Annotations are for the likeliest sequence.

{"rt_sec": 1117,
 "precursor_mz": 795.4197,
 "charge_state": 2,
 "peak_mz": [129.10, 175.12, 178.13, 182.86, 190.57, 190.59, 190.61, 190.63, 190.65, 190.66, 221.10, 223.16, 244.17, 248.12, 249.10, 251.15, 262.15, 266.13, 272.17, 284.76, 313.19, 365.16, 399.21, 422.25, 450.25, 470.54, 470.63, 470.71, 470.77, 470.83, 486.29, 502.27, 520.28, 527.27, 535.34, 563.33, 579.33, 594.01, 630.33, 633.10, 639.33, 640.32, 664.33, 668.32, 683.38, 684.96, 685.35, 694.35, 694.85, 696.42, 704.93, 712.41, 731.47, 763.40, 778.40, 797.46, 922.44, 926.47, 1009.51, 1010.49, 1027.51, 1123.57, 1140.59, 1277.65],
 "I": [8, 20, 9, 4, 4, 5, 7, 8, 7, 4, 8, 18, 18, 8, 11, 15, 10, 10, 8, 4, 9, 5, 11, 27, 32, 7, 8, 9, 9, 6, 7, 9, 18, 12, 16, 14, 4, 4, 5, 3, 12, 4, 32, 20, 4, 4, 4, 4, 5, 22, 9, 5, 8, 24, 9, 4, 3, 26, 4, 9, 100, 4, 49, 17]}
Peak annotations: 175.12 [y1], 223.16 [int(HI-CO)], 251.15 [int(HI)], 262.15 [y2], 266.13 [int(QH)], 313.19 [b3], 399.21 [y3], 422.25 [a4], 450.25 [b4], 527.27 [y4], 535.34 [a5], 563.33 [b5], 630.33 [y10-H2O++], 639.33 [y10++], 664.33 [y5], 694.35 [y11-H2O++], 694.85 [y11-NH3++], 763.40 [y6], 926.47 [y7], 1009.51 [y8-H2O], 1010.49 [y8-NH3], 1027.51 [y8], 1123.57 [y9-NH3], 1140.59 [y9], 1277.65 [y10]
Leading candidate: LAQHITYVHQHSR
Posterior probability: 99%
Mods: none | Calculated mass: 1588.8223 Da | Matched intensity: 62% | Bond coverage: 10 of 12 | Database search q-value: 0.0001 | Source protein: DNA replication licensing factor MCM7 (MCM7, P33993) | Residues: 533-545 | Protein's organism: Homo sapiens | Precursor neutral mass: 1588.825 Da

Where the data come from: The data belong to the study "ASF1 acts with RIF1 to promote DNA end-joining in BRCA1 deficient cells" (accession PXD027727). The sample material stems from Homo sapiens. Sample conditions: strain: HEK293T; material: cells; genotype: SFB tag knock-in at endogenous RIF1 N-terminus; treatment: bait: SFB-RIF1; extract: soluble fraction, tandem affinity purification. Protein cleavage by trypsin. Spectra from Q Exactive HF, fragmentation method HCD.